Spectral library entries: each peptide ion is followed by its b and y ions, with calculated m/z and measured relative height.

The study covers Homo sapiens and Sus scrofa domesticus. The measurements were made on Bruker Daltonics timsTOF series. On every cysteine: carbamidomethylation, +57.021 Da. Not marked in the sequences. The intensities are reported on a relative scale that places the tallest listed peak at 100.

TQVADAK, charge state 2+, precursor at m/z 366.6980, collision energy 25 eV
218.150 | 37 <y2>
230.114 | 39 <b2>
329.182 | 39 <b3>
333.177 | 31 <y3>
404.214 | 66 <y4>
503.282 | 100 <y5>
515.246 | 31 <b5>
631.341 | 22 <y6>

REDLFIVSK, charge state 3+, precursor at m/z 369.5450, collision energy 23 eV
234.145 | 39 <y2>
286.151 | 18 <b2>
333.213 | 32 <y3>
401.178 | 100 <b3>
446.297 | 24 <y4>
514.262 | 69 <b4>
593.366 | 3 <y5>
661.330 | 29 <b5>
774.414 | 14 <b6>

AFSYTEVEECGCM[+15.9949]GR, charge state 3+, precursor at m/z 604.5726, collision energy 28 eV
539.206 | 50 <y4>
596.228 | 86 <y5>
699.298 | 100 <b6>
885.301 | 90 <y7>
927.409 | 56 <b8>
1014.344 | 33 <y8>

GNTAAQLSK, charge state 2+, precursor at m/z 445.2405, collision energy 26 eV
347.229 | 46 <y3>
475.287 | 50 <y4>
546.325 | 100 <y5>
617.362 | 86 <y6>
718.409 | 32 <y7>

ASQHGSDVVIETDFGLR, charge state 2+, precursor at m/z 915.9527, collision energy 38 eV
424.194 | 82 <b4>
481.215 | 27 <b5>
683.274 | 80 <b7>
708.367 | 80 <y6>
782.343 | 100 <b8>
837.410 | 51 <y7>
950.494 | 66 <y8>
1049.563 | 39 <y9>
1123.538 | 72 <b11>
1339.612 | 32 <b13>

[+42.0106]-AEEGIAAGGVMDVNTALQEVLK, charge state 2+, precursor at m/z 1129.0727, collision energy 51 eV
243.098 | 21 <b2>
359.265 | 19 <y3>
372.140 | 33 <b3>
429.162 | 100 <b4>
488.308 | 37 <y4>
542.246 | 38 <b5>
613.283 | 75 <b6>
616.366 | 45 <y5>
684.320 | 40 <b7>
729.451 | 26 <y6>
741.341 | 27 <b8>
798.363 | 26 <b9>
800.488 | 27 <y7>
897.431 | 23 <b10>
901.535 | 26 <y8>
1015.578 | 24 <y9>
1028.472 | 30 <b11>
1114.647 | 15 <y10>
1229.674 | 22 <y11>
1360.714 | 26 <y12>
1573.825 | 26 <y15>

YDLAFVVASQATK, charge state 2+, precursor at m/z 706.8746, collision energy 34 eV
248.160 | 16 <y2>
279.098 | 59 <b2>
392.182 | 65 <b3>
463.219 | 56 <b4>
534.288 | 96 <y5>
605.325 | 18 <y6>
610.287 | 41 <b5>
704.394 | 100 <y7>
709.356 | 35 <b6>
803.462 | 48 <y8>
808.424 | 28 <b7>
879.461 | 62 <b8>
950.531 | 33 <y9>
1021.568 | 36 <y10>
1134.652 | 23 <y11>
1249.679 | 41 <y12>

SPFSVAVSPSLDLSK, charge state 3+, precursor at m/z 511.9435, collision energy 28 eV
380.216 | 72 <y7²⁺>
462.256 | 78 <y4>
518.261 | 55 <b5>
662.372 | 81 <y6>
759.425 | 100 <y7>